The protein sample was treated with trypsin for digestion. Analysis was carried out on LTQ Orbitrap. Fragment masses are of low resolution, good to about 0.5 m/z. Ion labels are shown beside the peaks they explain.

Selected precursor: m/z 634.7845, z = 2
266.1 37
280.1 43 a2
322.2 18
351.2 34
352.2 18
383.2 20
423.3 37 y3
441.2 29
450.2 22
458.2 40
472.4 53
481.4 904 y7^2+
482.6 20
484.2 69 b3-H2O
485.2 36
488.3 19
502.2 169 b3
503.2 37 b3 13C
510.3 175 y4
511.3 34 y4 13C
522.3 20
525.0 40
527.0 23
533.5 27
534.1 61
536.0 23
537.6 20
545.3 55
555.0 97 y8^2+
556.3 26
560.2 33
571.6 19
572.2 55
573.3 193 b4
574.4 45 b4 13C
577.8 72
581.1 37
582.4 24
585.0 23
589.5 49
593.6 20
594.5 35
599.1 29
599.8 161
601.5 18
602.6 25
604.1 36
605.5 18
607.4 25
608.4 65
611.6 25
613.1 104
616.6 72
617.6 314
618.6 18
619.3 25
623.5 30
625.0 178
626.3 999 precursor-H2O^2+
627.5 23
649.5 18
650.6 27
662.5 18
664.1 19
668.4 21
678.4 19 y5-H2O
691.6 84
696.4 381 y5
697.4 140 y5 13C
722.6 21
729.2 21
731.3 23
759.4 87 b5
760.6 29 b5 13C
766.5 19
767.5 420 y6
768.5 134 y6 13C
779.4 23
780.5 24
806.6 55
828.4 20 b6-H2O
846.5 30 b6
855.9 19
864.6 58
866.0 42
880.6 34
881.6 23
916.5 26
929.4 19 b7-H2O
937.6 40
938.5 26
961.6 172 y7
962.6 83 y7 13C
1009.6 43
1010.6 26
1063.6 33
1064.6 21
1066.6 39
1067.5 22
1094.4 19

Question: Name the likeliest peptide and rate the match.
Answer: C(cam)FH(cam)AWSTFR (90%)

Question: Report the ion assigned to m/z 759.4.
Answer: At m/z 759.4: b5, corresponding to the first 5 residues (CFHAW), charge 1+.

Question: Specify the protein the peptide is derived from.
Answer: Protein flightless-1 homolog (Flii, Q9JJ28), residues 1259 to 1267.

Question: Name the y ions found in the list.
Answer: y3, y4, y5, y6, y7 and y8.